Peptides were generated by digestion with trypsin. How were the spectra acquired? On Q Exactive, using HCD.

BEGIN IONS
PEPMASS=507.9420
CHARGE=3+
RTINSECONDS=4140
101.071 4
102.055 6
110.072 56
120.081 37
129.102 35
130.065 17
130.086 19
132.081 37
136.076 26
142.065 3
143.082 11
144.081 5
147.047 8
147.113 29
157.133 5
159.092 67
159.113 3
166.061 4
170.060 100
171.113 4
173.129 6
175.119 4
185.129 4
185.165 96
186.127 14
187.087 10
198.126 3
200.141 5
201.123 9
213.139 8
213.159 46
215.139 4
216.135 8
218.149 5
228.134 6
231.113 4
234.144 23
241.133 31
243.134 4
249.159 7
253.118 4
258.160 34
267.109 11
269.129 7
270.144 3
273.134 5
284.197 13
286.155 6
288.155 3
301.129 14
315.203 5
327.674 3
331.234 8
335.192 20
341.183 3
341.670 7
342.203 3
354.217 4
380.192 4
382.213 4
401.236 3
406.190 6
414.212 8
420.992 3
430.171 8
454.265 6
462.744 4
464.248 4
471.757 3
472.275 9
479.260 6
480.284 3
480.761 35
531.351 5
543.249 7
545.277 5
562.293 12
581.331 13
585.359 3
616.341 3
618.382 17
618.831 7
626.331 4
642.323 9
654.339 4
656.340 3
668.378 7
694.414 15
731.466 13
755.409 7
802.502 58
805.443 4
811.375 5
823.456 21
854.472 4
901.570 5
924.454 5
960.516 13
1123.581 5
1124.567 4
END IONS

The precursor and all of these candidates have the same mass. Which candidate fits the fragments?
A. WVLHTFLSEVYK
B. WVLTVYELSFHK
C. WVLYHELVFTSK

Answer C: WVLYHELVFTSK.

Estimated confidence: secure
Fragment assignments: 147.113 = y1 | 234.144 = y2 | 335.192 = y3 | 581.331 = y5 | 694.414 = y6 | 823.456 = y7 | 960.516 = y8 | 480.761 = y8^2 | 1123.581 = y9 | 618.831 = y10^2 | 286.155 = b2 | 129.102 = y1-18 | 130.086 = y1-17 | 216.135 = y2-18 | 464.248 = y4-18 | 805.443 = y7-18 | 471.757 = y8-18^2 | 341.183 = b5-18^2 | 258.160 = a2 | 342.203 = int(ELV) | 380.192 = int(HEL) | 414.212 = int(LYH) | 430.171 = int(YHE) | 479.260 = int(HELV) | 102.055 = imm. E | 110.072 = imm. H | 120.081 = imm. F | 136.076 = imm. Y | 159.092 = imm. W